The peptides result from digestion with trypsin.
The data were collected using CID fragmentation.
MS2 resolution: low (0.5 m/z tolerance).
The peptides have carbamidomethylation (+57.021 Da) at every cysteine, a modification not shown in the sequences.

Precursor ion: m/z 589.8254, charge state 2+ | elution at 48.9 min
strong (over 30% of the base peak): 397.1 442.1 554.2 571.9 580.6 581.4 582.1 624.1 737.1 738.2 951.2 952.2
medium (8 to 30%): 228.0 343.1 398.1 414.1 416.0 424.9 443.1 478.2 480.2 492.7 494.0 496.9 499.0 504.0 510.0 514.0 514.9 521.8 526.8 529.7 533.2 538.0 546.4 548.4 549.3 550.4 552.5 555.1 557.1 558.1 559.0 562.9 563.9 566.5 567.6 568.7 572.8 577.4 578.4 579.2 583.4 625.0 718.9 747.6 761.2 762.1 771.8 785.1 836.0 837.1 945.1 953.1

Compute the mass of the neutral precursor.
1177.636 Da, calculated as (m/z − 1.00728) × 2.

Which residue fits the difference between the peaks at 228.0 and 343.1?
Measured gap 115.1 versus residue mass 115.0: a match to aspartate (D).

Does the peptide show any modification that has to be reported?
No, nothing to report.

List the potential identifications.
LNDVLNIYSK (confidence 99%)

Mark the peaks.
228.0: b2 | 343.1: b3 | 397.1: y3 | 398.1: y3 isotope | 414.1: a4 | 442.1: b4 | 443.1: b4 isotope | 510.0: y4 | 533.2: y9^2+ | 580.6: p-H2O^2+ | 624.1: y5 | 625.0: y5 isotope | 737.1: y6 | 738.2: y6 isotope | 951.2: y8

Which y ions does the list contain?
y3, y4, y5, y6, y8 and y9.

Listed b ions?
b2, b3 and b4.